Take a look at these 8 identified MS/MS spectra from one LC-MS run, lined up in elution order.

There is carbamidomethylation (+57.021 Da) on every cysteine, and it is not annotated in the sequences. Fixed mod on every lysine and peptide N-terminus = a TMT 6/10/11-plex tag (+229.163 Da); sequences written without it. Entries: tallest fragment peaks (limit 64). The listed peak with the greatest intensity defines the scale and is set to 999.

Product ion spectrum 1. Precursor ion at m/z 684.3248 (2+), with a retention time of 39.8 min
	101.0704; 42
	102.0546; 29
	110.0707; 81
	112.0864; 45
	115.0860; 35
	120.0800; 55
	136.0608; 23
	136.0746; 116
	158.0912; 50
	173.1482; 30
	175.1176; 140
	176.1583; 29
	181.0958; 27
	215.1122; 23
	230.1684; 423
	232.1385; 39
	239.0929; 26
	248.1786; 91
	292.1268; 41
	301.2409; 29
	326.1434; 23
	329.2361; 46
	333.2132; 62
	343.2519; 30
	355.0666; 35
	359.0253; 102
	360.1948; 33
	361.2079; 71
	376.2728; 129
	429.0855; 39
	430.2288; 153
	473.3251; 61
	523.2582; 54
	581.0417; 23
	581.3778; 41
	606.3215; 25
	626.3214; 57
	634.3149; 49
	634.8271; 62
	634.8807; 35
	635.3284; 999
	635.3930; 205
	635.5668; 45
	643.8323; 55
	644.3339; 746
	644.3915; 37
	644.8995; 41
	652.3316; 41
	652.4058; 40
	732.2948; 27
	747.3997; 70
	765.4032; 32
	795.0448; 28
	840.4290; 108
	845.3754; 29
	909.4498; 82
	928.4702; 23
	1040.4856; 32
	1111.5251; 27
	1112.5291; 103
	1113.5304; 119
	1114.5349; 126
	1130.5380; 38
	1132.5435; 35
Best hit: MS(+79.97)GFIYQGR
Confidence: secure, 99%
Molecular formula: C55[13C]4H92N14[15N]O18PS
Share of listed intensity explained: 48%
Residues the ladder does not order: G3-F4
Peaks accounted for:
- immonium Q, 101.0704
- immonium R-NH3, 112.0864
- immonium F, 120.0800
- immonium Y, 136.0746
- y1-NH3, 158.0912
- y1, 175.1176
- y2-NH3, 215.1122
- tag ion, 230.1684
- y2, 232.1385
- a1, 333.2132
- y3, 360.1948
- b1, 361.2079
- b2-H3PO4, 430.2288
- y4, 523.2582
- b4-H3PO4, 634.3149
- parent-H3PO4^2, 635.3284
- b4, 732.2948
- b5-H3PO4, 747.3997
- y7, 840.4290
- b5, 845.3754
- y8-H3PO4, 909.4498

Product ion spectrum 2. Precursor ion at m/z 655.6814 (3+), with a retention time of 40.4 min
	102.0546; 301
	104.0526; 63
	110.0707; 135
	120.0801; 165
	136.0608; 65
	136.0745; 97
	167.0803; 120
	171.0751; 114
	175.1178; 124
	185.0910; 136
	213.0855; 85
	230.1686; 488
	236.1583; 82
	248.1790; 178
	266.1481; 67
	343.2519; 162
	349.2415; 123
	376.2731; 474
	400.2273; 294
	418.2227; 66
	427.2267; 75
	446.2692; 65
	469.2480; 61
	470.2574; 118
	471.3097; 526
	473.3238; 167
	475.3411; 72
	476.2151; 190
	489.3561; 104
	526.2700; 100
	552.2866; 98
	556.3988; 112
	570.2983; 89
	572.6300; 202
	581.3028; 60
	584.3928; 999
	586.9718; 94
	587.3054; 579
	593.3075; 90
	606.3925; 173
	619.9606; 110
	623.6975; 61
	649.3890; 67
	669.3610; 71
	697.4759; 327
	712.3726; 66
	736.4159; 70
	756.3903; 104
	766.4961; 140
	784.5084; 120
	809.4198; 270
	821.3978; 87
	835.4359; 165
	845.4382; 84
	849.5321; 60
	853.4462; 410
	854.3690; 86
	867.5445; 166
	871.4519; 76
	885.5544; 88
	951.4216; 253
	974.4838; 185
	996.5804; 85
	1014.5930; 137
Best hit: IQIISTEPSVTS(+79.97)PQR
Confidence: probable, 95%
Molecular formula: C79[13C]4H143N21[15N]O30P
Share of listed intensity explained: 53%
Residues the ladder does not order: S9-S12, P13-Q14
Peaks accounted for:
- immonium E, 102.0546
- int. PS-H2O, 167.0803
- y1, 175.1178
- int. PS, 185.0910
- tag ion, 230.1686
- b1, 343.2519
- y3, 400.2273
- y8-H3PO4^2, 427.2267
- y4-H3PO4, 469.2480
- b2, 471.3097
- y8^2, 476.2151
- a3, 556.3988
- y5-H3PO4, 570.2983
- b3, 584.3928
- y6-H3PO4, 669.3610
- b4, 697.4759
- y7-H3PO4, 756.3903
- b5-H2O, 766.4961
- b5, 784.5084
- y8-H3PO4, 853.4462
- y7, 854.3690
- b6-H2O, 867.5445
- b6, 885.5544
- y8, 951.4216
- b7-H2O, 996.5804
- b7, 1014.5930

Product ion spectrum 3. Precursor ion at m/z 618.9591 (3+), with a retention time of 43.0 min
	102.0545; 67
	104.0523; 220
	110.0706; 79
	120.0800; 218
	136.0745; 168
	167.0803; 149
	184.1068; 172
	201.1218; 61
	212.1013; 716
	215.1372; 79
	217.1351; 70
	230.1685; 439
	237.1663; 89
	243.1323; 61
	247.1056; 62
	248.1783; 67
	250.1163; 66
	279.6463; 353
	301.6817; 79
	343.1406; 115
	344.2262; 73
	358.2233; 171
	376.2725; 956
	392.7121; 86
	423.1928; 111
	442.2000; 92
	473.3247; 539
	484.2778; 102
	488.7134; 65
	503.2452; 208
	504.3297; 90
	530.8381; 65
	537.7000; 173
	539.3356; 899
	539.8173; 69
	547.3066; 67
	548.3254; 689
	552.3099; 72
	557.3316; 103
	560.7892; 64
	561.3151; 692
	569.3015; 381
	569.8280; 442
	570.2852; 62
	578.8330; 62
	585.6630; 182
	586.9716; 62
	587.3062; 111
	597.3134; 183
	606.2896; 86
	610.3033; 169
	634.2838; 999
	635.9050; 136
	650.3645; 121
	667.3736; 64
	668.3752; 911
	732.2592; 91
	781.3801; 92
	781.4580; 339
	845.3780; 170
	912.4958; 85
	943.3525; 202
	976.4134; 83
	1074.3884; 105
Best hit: GM(+15.99)S(+79.97)MPNMLEYK
Confidence: secure, 98%
Molecular formula: C71[13C]8H130N15[15N]2O25PS3
Share of listed intensity explained: 52%
Residues the ladder does not order: G1-M4, P5-N6
Peaks accounted for:
- immonium E, 102.0545
- immonium M, 104.0523
- immonium Y, 136.0745
- int. PN-CO, 184.1068
- int. PN, 212.1013
- int. LE-CO, 215.1372
- tag ion, 230.1685
- int. LE, 243.1323
- int. MPN, 343.1406
- y1, 376.2725
- b3-H3PO4, 503.2452
- y2, 539.3356
- b4-H3PO4, 634.2838
- y3-H2O, 650.3645
- y3, 668.3752
- b4, 732.2592
- y4, 781.4580
- b6-H3PO4, 845.3780
- y5, 912.4958
- b6, 943.3525
- b7-H3PO4, 976.4134
- b7, 1074.3884

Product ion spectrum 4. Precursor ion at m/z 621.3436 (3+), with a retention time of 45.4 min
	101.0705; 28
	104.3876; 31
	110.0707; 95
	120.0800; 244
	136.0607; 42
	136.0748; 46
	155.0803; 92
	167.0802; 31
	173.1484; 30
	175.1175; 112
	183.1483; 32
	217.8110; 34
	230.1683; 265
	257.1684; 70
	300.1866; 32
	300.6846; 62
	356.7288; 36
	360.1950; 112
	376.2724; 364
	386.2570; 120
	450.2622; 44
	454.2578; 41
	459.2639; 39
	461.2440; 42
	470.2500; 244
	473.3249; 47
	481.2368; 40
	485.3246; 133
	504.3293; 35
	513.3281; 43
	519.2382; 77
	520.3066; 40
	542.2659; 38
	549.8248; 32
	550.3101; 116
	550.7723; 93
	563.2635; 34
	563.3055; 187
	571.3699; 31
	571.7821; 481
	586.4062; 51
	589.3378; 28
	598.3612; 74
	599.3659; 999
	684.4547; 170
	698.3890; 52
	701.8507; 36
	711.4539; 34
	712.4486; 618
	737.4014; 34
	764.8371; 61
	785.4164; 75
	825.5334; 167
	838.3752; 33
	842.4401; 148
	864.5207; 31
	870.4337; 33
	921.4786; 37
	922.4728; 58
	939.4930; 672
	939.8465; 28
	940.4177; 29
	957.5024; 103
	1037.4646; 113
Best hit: GVVNILPGSGS(+79.97)LVGQR
Confidence: probable, 85%
Competing matches: GVVNILPGS(+79.97)GSLVGQR (outside chance, 10%)
Molecular formula: C75[13C]4H138N22[15N]O26P
Share of listed intensity explained: 58%
Residues the ladder does not order: G1-V2, G8-L12, G14-Q15
Peaks accounted for (first sequence):
- immonium Q, 101.0705
- int. PG, 155.0803
- y1, 175.1175
- tag ion, 230.1683
- y3, 360.1950
- b2, 386.2570
- y4, 459.2639
- y10-H3PO4^2, 470.2500
- b3, 485.3246
- y10^2, 519.2382
- a4, 571.3699
- b4, 599.3659
- a5, 684.4547
- y7-H3PO4, 698.3890
- b5, 712.4486
- y8-H3PO4, 785.4164
- b6, 825.5334
- y9-H3PO4, 842.4401
- y10-H3PO4, 939.4930
- y9, 940.4177
- y10, 1037.4646

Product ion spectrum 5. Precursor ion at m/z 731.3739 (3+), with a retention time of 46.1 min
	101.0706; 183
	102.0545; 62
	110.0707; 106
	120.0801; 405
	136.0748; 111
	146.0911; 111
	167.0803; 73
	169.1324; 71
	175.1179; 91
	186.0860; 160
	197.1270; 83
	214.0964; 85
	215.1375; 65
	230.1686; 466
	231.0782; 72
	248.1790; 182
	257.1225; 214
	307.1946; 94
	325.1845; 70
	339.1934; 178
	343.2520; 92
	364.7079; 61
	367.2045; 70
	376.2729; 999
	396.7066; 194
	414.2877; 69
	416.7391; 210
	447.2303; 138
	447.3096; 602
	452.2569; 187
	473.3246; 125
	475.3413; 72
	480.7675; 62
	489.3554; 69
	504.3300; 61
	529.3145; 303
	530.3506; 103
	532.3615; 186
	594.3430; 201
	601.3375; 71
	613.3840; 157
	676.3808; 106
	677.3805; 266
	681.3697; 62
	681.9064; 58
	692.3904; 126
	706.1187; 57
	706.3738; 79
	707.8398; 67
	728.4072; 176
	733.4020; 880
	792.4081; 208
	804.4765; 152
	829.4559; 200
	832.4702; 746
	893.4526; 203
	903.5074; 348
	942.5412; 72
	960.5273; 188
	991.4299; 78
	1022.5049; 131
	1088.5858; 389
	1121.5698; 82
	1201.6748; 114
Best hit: LADFGVAGQLTDT(+79.97)M(+15.99)AK
Confidence: secure, 99%
Molecular formula: C87[13C]8H157N20[15N]2O32PS
Share of listed intensity explained: 69%
Residues the ladder does not order: T11-T13
Peaks accounted for:
- immonium Q, 101.0706
- immonium F, 120.0801
- int. GQ, 186.0860
- int. LT-H2O, 197.1270
- int. LT, 215.1375
- tag ion, 230.1686
- int. AGQ, 257.1225
- y4-H3PO4^2, 339.1934
- b1, 343.2520
- y1, 376.2729
- y5-H3PO4^2, 396.7066
- b2, 414.2877
- y6-H3PO4^2, 447.2303
- y2, 447.3096
- b3, 529.3145
- y3, 594.3430
- b4, 676.3808
- y4-H3PO4, 677.3805
- y11-H3PO4^2, 681.3697
- b5, 733.4020
- y5-H3PO4, 792.4081
- a6, 804.4765
- b6, 832.4702
- y6-H3PO4, 893.4526
- b7, 903.5074
- b8, 960.5273
- y6, 991.4299
- b9, 1088.5858
- b10, 1201.6748

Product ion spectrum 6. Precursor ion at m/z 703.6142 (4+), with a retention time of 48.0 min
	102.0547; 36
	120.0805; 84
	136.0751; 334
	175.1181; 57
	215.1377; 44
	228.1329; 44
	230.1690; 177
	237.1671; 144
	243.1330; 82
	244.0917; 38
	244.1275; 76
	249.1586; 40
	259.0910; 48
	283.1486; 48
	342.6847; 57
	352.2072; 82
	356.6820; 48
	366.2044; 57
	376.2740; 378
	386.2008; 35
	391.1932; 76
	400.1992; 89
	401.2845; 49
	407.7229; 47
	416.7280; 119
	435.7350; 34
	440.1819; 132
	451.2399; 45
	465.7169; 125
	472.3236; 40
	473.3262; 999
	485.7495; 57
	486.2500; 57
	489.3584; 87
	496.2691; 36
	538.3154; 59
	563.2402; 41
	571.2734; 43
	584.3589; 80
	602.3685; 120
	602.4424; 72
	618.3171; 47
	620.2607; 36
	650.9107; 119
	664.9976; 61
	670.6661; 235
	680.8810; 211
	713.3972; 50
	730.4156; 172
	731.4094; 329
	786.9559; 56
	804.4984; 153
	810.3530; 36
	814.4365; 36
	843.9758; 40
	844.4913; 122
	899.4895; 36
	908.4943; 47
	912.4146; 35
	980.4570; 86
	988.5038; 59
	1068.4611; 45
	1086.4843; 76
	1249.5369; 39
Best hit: EHS(+79.97)FSVENLVGLDKDSDLLR
Confidence: secure, 98%
Molecular formula: C114[13C]8H198N29[15N]2O42P
Share of listed intensity explained: 23%
Residues the ladder does not order: E1-H2, S3-V6, G11-D13, K14-D17
Peaks accounted for:
- immonium E, 102.0547
- immonium F, 120.0805
- y1, 175.1181
- tag ion, 230.1690
- b3-H3PO4^2, 283.1486
- b4-H3PO4^2, 356.6820
- b5-H3PO4^2, 400.1992
- y3, 401.2845
- b5-H2O^2, 440.1819
- b2, 496.2691
- y7^2, 538.3154
- b7^2, 563.2402
- b8-H3PO4^2, 571.2734
- b8^2, 620.2607
- y10^2, 680.8810
- y11^2, 730.4156
- y12^2, 786.9559
- y13^2, 843.9758
- y14-H2O^2, 899.4895
- y14^2, 908.4943

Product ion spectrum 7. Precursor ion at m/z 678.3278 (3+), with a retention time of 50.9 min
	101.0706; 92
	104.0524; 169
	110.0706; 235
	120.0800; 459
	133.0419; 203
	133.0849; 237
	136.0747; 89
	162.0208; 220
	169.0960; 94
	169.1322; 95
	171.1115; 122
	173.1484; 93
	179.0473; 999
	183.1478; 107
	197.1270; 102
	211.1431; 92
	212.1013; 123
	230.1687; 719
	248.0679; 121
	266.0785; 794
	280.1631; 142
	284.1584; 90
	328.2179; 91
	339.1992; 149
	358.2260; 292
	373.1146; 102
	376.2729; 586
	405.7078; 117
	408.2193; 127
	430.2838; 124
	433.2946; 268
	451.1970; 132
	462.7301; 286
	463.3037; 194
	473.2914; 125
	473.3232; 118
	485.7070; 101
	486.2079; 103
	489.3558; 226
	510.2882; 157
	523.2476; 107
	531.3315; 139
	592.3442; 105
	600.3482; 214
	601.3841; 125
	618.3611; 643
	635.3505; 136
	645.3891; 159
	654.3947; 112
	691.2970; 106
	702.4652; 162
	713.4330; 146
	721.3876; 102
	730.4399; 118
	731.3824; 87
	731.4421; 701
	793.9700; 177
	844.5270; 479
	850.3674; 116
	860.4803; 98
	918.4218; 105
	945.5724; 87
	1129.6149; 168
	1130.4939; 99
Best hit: SITSILTDS(+79.97)PLQTTSC
Confidence: probable, 90%
Competing matches: SITSILTDSPLQT(+79.97)TSC (outside chance, 5%)
Molecular formula: C79[13C]4H143N19[15N]O34PS
Share of listed intensity explained: 45%
Residues the ladder does not order: S1-I2, D8-T14
Peaks accounted for (first sequence):
- immonium Q, 101.0706
- immonium C(cam), 133.0419
- y1, 179.0473
- tag ion, 230.1687
- y2-H2O, 248.0679
- y2, 266.0785
- int. ILT, 328.2179
- int. PLQ, 339.1992
- b2, 430.2838
- b3, 531.3315
- b4-H2O, 600.3482
- b4, 618.3611
- y6-H2O, 691.2970
- b5-H2O, 713.4330
- b5, 731.4421
- b6, 844.5270
- b7, 945.5724
- b9-H3PO4, 1129.6149

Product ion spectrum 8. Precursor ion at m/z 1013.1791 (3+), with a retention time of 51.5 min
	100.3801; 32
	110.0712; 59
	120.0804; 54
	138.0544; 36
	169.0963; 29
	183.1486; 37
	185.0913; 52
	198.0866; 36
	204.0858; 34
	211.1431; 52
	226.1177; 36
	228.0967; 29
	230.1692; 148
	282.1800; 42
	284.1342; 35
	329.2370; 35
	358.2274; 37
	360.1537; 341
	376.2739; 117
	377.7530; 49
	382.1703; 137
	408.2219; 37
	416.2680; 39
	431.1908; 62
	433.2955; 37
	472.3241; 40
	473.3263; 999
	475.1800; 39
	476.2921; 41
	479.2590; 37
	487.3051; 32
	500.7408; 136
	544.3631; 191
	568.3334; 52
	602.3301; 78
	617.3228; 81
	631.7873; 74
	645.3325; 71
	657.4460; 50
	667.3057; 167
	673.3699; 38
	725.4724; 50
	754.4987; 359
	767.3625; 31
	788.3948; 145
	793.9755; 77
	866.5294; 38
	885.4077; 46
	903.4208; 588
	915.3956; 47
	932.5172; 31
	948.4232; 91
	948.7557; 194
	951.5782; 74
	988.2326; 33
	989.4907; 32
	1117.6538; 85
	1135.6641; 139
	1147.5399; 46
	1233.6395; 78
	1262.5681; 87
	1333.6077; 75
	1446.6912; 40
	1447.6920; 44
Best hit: VSADADDPFDALSGTLPSS(+79.97)QPLAPK
Confidence: probable, 90%
Competing matches: VSADADDPFDALSGTLPS(+79.97)SQPLAPK (outside chance, 10%)
Molecular formula: C125[13C]8H212N29[15N]2O47P
Share of listed intensity explained: 72%
Residues the ladder does not order: P8-F9, S13-L16, P17-Q20
Peaks accounted for (first sequence):
- immonium F, 120.0804
- int. AP, 169.0963
- int. LP-CO, 183.1486
- int. PS, 185.0913
- int. LP, 211.1431
- int. QP, 226.1177
- tag ion, 230.1692
- int. PLA, 282.1800
- b1, 329.2370
- int. DPF, 360.1537
- y1, 376.2739
- y5^2, 377.7530
- b2, 416.2680
- int. PFDA, 431.1908
- y2, 473.3263
- int. DDPF, 475.1800
- y7-H3PO4^2, 476.2921
- b3, 487.3051
- y3, 544.3631
- y9-H3PO4^2, 568.3334
- b4, 602.3301
- y9^2, 617.3228
- y4, 657.4460
- b5, 673.3699
- y5, 754.4987
- b6, 788.3948
- b7-H2O, 885.4077
- b7, 903.4208
- y7-H3PO4, 951.5782
- y9-H3PO4, 1135.6641
- b9, 1147.5399
- y9, 1233.6395
- b10, 1262.5681
- b11, 1333.6077
- b12, 1446.6912
- b12 M+1, 1447.6920

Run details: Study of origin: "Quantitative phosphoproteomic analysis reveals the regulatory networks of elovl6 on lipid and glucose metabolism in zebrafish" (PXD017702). The sample analysed here came from Danio rerio. enzyme=trypsin. How were the spectra acquired? On Q Exactive Plus, using HCD.